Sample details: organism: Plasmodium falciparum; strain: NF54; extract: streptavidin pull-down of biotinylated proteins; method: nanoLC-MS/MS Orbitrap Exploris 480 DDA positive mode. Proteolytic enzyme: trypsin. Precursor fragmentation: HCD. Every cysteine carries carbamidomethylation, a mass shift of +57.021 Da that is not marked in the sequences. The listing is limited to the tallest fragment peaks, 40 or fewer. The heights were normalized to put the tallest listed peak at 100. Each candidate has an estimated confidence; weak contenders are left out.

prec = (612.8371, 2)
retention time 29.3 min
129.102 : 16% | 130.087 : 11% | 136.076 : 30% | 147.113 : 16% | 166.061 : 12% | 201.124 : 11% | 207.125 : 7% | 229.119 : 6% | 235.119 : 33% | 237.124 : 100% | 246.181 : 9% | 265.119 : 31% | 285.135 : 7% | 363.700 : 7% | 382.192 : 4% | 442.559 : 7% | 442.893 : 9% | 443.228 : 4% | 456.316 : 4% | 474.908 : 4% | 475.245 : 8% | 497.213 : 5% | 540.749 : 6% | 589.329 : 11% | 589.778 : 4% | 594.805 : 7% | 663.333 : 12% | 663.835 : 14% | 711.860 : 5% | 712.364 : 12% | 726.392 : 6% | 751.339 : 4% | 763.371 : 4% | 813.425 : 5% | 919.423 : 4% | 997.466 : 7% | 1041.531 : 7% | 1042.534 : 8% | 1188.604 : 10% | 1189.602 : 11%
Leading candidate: QSYYLNPIVK
Probability: 90%
Mods: none; Theoretical neutral mass: 1223.6550 Da; Explained intensity: 19%; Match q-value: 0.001; Precursor neutral mass: 1223.660 Da; Residues whose order the peaks leave open: Q1-N6, P7-I8
Marked peaks:
129.102 : 16% (y1-H2O) | 130.087 : 11% (y1-NH3) | 136.076 : 30% (imm Y) | 147.113 : 16% (y1) | 166.061 : 12% (none) | 201.124 : 11% (none) | 207.125 : 7% (none) | 229.119 : 6% (none) | 235.119 : 33% (none) | 237.124 : 100% (none) | 246.181 : 9% (y2) | 265.119 : 31% (none) | 285.135 : 7% (none) | 363.700 : 7% (none) | 382.192 : 4% (none) | 442.559 : 7% (none) | 442.893 : 9% (none) | 443.228 : 4% (none) | 456.316 : 4% (y4) | 474.908 : 4% (none) | 475.245 : 8% (none) | 497.213 : 5% (none) | 540.749 : 6% (none) | 589.329 : 11% (none) | 589.778 : 4% (none) | 594.805 : 7% (none) | 663.333 : 12% (none) | 663.835 : 14% (none) | 711.860 : 5% (none) | 712.364 : 12% (none) | 726.392 : 6% (none) | 751.339 : 4% (b6-H2O) | 763.371 : 4% (none) | 813.425 : 5% (none) | 919.423 : 4% (none) | 997.466 : 7% (none) | 1041.531 : 7% (none) | 1042.534 : 8% (none) | 1188.604 : 10% (none) | 1189.602 : 11% (none)